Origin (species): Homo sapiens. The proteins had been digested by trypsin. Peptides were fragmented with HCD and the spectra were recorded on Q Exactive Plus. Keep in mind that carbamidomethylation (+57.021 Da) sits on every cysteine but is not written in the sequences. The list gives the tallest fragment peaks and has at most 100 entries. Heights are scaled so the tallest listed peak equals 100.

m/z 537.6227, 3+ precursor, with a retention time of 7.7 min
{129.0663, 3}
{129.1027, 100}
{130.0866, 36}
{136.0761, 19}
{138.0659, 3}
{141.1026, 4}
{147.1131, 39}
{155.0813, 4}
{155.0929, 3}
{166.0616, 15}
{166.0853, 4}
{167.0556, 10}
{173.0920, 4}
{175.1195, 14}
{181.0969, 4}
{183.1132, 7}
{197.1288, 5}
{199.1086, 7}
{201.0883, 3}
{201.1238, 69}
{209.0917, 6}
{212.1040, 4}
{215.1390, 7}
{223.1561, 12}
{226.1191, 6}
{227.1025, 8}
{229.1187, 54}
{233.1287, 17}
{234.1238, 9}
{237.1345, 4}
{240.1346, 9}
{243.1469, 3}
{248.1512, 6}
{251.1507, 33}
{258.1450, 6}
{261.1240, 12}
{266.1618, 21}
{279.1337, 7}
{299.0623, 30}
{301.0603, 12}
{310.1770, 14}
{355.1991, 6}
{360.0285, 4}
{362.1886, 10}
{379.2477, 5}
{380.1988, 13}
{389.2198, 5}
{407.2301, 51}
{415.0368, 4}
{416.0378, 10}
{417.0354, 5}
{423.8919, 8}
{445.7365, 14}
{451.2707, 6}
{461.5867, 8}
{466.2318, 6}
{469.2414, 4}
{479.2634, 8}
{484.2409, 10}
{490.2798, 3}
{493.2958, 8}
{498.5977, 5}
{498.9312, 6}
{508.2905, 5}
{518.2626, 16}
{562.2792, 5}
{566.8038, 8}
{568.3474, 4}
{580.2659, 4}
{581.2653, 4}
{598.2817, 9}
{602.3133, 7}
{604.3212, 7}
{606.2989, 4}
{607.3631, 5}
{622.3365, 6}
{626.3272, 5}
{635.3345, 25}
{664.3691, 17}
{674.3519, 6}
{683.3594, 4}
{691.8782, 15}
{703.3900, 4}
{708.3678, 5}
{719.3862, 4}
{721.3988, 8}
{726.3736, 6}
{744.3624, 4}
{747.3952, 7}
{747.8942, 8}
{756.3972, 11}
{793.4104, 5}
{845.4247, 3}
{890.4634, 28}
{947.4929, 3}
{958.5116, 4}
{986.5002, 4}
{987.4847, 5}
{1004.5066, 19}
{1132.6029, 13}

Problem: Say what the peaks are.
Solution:
* 129.1027 = y1-18
* 130.0866 = y1-17
* 136.0761 = Imm-Y
* 147.1131 = y1
* 199.1086 = int(PE-28)
* 201.1238 = a2
* 209.0917 = int(PE-18)
* 212.1040 = int(NP)
* 223.1561 = int(LH-28)
* 227.1025 = int(PE)
* 229.1187 = b2
* 233.1287 = int(PY-28)
* 240.1346 = b4^2
* 243.1469 = int(KN)
* 251.1507 = int(LH)
* 258.1450 = int(EK)
* 261.1240 = int(PY)
* 266.1618 = int(HK)
* 310.1770 = y2
* 355.1991 = int(PEK)
* 379.2477 = int(LHK)
* 389.2198 = y3-18
* 407.2301 = y3
* 423.8919 = y10^3
* 445.7365 = y7^2
* 451.2707 = a4
* 461.5867 = y11^3
* 469.2414 = int(KNPE)
* 479.2634 = b4
* 484.2409 = int(PEKE)
* 508.2905 = int(ELHK)
* 518.2626 = y4-18
* 566.8038 = y9^2
* 607.3631 = b5
* 626.3272 = y10-18^2
* 635.3345 = y10^2
* 664.3691 = y5
* 683.3594 = y11-17^2
* 691.8782 = y11^2
* 703.3900 = b6-18
* 721.3988 = b6
* 744.3624 = int(PEKEPY)
* 747.3952 = y12-18^2
* 747.8942 = y12-18^2 13C
* 756.3972 = y12^2
* 793.4104 = y6
* 890.4634 = y7
* 947.4929 = b8
* 986.5002 = y8-18
* 987.4847 = y8-17
* 1004.5066 = y8
* 1132.6029 = y9

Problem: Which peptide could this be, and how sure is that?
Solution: VELHKNPEKEPYK
Chance of being right: 0.99